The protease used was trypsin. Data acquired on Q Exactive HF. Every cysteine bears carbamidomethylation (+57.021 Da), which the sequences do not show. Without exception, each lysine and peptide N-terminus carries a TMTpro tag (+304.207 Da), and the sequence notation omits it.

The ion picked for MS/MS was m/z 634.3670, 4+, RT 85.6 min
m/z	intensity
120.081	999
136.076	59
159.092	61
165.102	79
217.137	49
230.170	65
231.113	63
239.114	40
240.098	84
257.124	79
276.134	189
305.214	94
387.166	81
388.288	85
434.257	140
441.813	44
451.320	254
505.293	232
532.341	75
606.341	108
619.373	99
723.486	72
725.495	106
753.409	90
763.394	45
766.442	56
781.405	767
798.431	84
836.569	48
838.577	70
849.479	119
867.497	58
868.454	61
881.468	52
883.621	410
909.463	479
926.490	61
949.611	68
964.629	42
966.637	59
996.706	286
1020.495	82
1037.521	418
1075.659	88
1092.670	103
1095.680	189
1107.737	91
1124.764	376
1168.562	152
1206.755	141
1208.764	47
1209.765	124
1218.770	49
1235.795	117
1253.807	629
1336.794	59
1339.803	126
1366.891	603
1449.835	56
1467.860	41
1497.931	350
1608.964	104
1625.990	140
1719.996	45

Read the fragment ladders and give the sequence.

Precursor neutral mass is 2533.439 Da (m/z 634.3670, charge state 4+).

The y series goes from the C-terminus, and its starting value is water plus a proton (19.018):
y1 451.320: +432.302 = K(+304.21)
y2 883.621: +432.301 = K(+304.21)
y3 996.706: +113.085 = L/I
y4 1124.764: +128.058 = Q
y5 1253.807: +129.043 = E
y6 1366.891: +113.084 = L/I
y7 1497.931: +131.040 = M
y8 1625.990: +128.059 = Q
From: last y ion; to: whole peptide (MH+); difference: 908.46 = a stretch that the mass alone does not identify

b series, reading in from the N-terminus, initial value a proton (1.007):
b1 434.257: +433.250 = E with the terminal +304.21
b2 505.293: +71.036 = A
b4 781.405: +276.112 = perhaps E + F (order unknown)
b5 909.463: +128.058 = Q
b6 1037.521: +128.058 = Q
b7 1168.562: +131.041 = M

Putting the steps together: EA[276.112]QQMLEQLKK. This is not a full sequence. I and L are not distinguished.

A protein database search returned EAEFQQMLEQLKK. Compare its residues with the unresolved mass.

The gap of 276.112 is EF, calculated 276.111.
Peptide mass: 2533.440 Da (calculated).

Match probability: 0.99
Peak assignments:
imm(F) 120.081
internal-QQ 257.124
internal-FQ 276.134
cleaved tag 305.214
b1 434.257
y1 451.320
b2 505.293
a3 606.341
a4 753.409
b4-H2O 763.394
b4 781.405
a5 881.468
y2 883.621
b5 909.463
y3 996.706
b6-NH3 1020.495
b6 1037.521
y4-NH3 1107.737
y4 1124.764
b7 1168.562
y5-H2O 1235.795
y5 1253.807
y6 1366.891
y7 1497.931
y8-NH3 1608.964
y8 1625.990